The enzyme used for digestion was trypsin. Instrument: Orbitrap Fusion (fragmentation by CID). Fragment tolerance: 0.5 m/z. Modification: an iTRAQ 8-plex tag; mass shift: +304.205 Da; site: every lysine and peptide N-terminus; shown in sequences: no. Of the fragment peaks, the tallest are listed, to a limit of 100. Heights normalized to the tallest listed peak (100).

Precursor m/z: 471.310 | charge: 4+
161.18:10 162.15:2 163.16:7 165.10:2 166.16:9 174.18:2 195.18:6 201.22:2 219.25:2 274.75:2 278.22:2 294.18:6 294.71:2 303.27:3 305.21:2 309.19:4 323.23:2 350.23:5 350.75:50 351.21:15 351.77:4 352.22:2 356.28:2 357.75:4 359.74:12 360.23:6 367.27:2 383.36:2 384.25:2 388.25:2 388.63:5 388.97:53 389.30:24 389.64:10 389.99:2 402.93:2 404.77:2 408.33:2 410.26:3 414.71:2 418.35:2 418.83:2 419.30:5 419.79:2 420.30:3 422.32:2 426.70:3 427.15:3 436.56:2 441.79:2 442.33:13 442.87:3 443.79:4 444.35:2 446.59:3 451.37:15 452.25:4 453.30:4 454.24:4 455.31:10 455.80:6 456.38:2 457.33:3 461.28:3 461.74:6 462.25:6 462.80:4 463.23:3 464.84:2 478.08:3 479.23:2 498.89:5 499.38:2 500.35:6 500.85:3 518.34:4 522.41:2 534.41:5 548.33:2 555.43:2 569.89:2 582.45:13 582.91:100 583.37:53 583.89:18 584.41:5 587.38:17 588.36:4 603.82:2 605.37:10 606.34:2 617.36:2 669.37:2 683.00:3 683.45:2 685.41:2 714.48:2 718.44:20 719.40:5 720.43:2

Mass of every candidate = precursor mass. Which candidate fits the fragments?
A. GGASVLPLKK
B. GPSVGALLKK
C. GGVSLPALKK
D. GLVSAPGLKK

Selected: C, GGVSLPALKK. b and y ions with a match: 7 for A, 6 for B, 14 for C and 7 for D.

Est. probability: 99%
Assigned peaks: y5^2 = 582.91 | y5^3 = 388.97 | b5-18^2 = 350.75 | b5 = 718.44 | b4-18 = 587.38 | y1 = 451.37 | y2^2 = 442.33 | b5^2 = 359.74 | b4 = 605.37 | b5+i = 719.40 | b2 = 419.30 | b4-18+i = 588.36 | y1+i = 452.25 | b3 = 518.34 | b4+i = 606.34